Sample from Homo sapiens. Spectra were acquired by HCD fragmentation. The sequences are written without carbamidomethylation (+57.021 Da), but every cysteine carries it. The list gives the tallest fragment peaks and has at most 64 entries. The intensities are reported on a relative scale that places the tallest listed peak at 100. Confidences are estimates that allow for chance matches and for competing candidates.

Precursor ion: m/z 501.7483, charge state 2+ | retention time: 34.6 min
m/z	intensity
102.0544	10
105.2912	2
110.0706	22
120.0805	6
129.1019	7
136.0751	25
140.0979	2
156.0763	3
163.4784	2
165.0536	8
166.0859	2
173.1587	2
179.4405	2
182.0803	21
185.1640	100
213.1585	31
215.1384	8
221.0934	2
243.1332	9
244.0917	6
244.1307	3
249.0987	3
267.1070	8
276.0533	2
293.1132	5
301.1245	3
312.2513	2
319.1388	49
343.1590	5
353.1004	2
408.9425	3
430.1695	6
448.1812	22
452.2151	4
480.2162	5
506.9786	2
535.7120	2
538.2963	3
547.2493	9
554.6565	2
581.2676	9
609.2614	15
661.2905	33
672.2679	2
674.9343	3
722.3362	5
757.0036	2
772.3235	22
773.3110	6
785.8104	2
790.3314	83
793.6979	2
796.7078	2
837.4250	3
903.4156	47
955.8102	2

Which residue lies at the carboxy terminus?
It is tyrosine (Y).

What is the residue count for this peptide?
8 residues long.

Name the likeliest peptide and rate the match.
VLENVEHY (0.99)

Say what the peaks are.
imm. E = 102.0544 | imm. H = 110.0706 | imm. Y = 136.0751 | y1 = 182.0803 | a2 = 185.1640 | b2 = 213.1585 | int. LE-CO = 215.1384 | int. LE = 243.1332 | int. EN = 244.0917 | int. EH-H2O = 249.0987 | int. EH = 267.1070 | y2 = 319.1388 | int. ENV = 343.1590 | y3-H2O = 430.1695 | y3 = 448.1812 | y7++ = 452.2151 | int. NVEH = 480.2162 | y4 = 547.2493 | y5 = 661.2905 | y6-H2O = 772.3235 | y6-NH3 = 773.3110 | y6 = 790.3314 | y7 = 903.4156

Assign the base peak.
You are looking at a2 at m/z 185.1640, which corresponds to the first 2 residues (VL), charge 1+, minus CO.

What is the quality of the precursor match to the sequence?
The theoretical m/z is 501.7482, which gives an error of +0.2 ppm.